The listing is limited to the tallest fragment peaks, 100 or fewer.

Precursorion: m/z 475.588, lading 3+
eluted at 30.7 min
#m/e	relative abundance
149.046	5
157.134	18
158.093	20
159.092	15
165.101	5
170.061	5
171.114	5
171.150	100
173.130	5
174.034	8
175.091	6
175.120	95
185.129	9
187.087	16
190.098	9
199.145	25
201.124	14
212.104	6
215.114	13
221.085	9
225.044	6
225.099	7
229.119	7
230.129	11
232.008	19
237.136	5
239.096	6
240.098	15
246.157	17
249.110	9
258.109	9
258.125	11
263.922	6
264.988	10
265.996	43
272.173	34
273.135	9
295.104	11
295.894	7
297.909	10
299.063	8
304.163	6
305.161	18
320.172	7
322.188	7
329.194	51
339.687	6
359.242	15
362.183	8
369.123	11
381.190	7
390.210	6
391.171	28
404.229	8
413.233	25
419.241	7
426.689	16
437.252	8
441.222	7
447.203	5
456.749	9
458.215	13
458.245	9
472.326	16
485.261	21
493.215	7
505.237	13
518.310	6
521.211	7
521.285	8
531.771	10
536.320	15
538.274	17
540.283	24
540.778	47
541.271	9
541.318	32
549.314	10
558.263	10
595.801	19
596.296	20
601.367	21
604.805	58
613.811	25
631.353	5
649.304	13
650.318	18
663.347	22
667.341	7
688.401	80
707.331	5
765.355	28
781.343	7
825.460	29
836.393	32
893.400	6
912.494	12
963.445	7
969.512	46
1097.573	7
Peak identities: 175.120: y1 +R, 246.157: y2 +A, 359.242: y3 +L, 472.326: y4 +L, 601.367: y5 +E, 688.401: y6 +S, 825.460: y7 +H, 413.233: y7++, 912.494: y8 +S, 456.749: y8++, 969.512: y9 +G, 485.261: y9++, 1097.573: y10 +Q, 613.811: y11++ +E, 663.347: y12++ +V, 199.145: b2 +VV, 158.093: y1-NH3, 404.229: y7-H2O++, 540.283: y10-H2O++, 540.778: y10-NH3++, 604.805: y11-H2O++, 171.150: a2, 157.134: internal LA-CO, 185.129: internal LA, 201.124: internal VE-CO, 225.099: internal SH, 229.119: internal VE, 240.098: internal EQ-H2O, 258.109: internal EQ
Rank 1: VVEQGSHSELLAR
Conf.: 0.99
Other possibilities: none found
Elemental formula: C60H101N19O21
Explained intensity: 49%
Bond coverage: 12 of 12
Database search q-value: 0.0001
Source protein: ATP-binding cassette half-transporter cadmium sensitive 1 (Cds1, Q6VTH1)
Protein positions: 857-869
Organism: Chlamydomonas reinhardtii
Order not fixed by the main ion series: none

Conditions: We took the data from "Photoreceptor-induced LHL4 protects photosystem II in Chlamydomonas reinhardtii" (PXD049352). The sample was taken from Chlamydomonas reinhardtii. The peptides result from digestion with trypsin. The instrument in this experiment was Orbitrap Exploris 480.